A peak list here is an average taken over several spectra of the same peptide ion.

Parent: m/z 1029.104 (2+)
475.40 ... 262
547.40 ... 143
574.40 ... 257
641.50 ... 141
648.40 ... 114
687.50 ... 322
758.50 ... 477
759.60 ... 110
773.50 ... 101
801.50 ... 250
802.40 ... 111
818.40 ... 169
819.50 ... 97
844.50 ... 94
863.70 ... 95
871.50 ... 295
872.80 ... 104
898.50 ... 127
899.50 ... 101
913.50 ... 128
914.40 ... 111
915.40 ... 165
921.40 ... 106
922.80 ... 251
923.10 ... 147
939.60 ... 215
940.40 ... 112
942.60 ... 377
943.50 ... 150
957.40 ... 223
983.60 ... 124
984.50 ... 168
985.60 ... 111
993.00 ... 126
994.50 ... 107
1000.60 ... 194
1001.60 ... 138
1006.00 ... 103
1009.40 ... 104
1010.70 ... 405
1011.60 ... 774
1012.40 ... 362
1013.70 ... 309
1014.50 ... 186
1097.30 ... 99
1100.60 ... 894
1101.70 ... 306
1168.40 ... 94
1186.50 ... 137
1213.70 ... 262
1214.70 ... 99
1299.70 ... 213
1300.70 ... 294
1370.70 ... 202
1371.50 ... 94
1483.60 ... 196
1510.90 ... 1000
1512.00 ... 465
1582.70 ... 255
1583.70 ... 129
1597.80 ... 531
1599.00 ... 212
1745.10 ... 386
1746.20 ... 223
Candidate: NVVFSPLSISAALAIVSLGAK
Certainty: 99%
Molecular formula: C95H161N23O27
Calculated monoisotopic mass: 2056.1932 Da
Matched intensity: 63%
Cleavages seen: 14 of 20
Fragment annotation: 1510.90 y16; 1100.60 y12; 1597.80 y17; 758.50 y8; 1512.00 y16 M+1; 1745.10 y18; 942.60 y10; 687.50 y7; 1013.70 y11; 1101.70 y12 M+1; 871.50 y9; 1300.70 y14; 475.40 y5; 1213.70 y13; 574.40 y6; 1582.70 b16; 922.80 y19²⁺; 1746.20 y18 M+1; 957.40 b9; 939.60 b9-H2O; 1299.70 b13; 1599.00 y17 M+1; 1370.70 b14; 943.50 y10 M+1; 547.40 b5; 1186.50 b12; 1583.70 b16 M+1; 759.60 y8 M+1; 1214.70 y13 M+1; 1371.50 b14 M+1; 844.50 b8

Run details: Biological source: Rattus norvegicus. The fragments were produced by CID. Low-resolution MS/MS; allow 0.5 m/z on fragment masses.